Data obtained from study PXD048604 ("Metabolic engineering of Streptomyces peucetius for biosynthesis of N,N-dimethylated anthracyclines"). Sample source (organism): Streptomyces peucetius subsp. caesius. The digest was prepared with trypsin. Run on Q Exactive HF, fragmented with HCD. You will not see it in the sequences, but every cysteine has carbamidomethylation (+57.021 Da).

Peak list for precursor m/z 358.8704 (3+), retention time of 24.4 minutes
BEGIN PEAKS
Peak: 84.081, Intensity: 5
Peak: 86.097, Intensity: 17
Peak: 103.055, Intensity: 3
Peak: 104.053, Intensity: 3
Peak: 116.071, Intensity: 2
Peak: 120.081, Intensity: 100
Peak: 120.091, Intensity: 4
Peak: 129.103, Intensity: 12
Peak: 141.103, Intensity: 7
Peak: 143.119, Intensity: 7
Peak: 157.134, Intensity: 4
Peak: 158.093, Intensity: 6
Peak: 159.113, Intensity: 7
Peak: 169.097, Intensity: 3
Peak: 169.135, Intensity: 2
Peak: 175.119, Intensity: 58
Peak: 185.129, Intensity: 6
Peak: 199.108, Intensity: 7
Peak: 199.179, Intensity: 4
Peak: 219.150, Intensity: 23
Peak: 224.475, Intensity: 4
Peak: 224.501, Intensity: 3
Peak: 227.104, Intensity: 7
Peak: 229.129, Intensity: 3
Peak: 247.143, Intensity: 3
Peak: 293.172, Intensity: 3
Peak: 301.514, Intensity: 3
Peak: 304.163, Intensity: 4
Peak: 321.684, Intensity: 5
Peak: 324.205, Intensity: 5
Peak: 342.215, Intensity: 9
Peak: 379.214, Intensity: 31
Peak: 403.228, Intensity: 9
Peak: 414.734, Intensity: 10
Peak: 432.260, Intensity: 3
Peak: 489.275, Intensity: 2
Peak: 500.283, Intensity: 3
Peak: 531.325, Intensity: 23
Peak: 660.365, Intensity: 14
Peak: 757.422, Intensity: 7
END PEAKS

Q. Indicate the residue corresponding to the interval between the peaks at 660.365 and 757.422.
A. It works out to 97.057, which fits proline (P) (residue mass 97.053).

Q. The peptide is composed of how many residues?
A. Residues: 9.

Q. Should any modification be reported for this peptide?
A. No modifications to list.

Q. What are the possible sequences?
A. {"FVAPEKVER": "99%"}

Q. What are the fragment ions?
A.
K-NH3 immonium	84.081
F immonium	120.081
int. AP-CO	141.103
y(1)-NH3	158.093
int. AP	169.097
y(1)	175.119
int. PE-CO	199.108
a(2)	219.150
int. PE	227.104
b(2)	247.143
y(2)	304.163
y(5)-H2O++	321.684
y(6)++	379.214
y(3)	403.228
y(7)++	414.734
y(4)	531.325
y(5)	660.365
y(6)	757.422

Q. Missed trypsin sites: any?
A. Number missed: 1, directly after K6.

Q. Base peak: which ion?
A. mz=120.081; ion=F immonium; description=the immonium ion of phenylalanine